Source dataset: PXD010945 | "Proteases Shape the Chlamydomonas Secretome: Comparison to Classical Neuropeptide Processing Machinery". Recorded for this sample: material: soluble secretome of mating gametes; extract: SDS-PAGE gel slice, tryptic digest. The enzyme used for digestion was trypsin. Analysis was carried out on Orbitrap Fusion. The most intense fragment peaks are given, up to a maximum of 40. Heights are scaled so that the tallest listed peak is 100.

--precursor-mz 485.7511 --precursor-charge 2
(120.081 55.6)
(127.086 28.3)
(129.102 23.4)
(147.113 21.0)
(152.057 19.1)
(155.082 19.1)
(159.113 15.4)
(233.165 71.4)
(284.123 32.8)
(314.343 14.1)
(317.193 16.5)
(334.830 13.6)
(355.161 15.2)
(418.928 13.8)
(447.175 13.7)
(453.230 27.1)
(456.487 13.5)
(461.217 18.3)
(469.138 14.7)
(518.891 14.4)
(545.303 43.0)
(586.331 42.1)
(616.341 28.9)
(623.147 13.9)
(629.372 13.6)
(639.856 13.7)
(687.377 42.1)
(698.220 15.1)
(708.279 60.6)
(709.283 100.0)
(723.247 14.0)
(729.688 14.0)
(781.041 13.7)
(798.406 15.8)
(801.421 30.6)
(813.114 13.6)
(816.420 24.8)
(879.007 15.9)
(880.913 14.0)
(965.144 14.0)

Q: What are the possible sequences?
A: GPEAAVEAAR
Certainty: secure

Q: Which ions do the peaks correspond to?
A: 127.086 a(2); 155.082 b(2); 284.123 b(3); 317.193 y(3); 355.161 b(4); 545.303 y(5); 616.341 y(6); 687.377 y(7); 798.406 y(8)-H2O; 816.420 y(8)